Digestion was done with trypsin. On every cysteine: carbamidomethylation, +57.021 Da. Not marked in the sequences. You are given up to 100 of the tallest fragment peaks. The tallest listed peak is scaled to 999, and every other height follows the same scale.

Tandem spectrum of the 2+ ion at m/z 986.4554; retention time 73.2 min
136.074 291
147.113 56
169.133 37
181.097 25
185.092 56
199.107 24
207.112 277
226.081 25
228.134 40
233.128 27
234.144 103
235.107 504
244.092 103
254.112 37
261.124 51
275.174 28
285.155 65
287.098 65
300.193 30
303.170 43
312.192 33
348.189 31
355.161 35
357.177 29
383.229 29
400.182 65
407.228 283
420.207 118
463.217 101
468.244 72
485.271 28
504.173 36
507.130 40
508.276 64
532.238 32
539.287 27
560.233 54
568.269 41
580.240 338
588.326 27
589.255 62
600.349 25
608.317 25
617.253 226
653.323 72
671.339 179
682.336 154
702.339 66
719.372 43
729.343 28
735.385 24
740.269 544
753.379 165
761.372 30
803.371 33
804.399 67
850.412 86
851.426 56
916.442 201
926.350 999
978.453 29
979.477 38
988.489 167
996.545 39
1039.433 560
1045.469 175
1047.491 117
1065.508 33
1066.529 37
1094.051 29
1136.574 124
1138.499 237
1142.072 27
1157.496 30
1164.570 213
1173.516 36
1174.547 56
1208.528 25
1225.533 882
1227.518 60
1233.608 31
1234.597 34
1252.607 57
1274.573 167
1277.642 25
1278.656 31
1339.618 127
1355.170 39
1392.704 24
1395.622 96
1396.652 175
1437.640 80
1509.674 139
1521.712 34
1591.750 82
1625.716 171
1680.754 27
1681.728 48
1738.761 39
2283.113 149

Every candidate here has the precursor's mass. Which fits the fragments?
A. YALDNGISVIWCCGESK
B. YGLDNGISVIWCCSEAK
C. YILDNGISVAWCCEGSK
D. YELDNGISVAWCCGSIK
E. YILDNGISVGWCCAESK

(A)

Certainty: secure
Ion assignments: y7 926.35; y10 1225.53; y8 1039.43; y6 740.27; b2 235.11; y5 580.24; immonium Y 136.07; a2 207.11; y9 1138.50; b6-NH3 617.25; b9-NH3 916.44; y13 1509.67; y4 420.21; y2 234.14; b4 463.22; y12 1395.62; int LDNG 400.18; int DNG 287.10; int NGI 285.16; y1 147.11; b5-NH3 560.23; int CCGE 507.13; b15 1738.76; b3 348.19; int ISV 300.19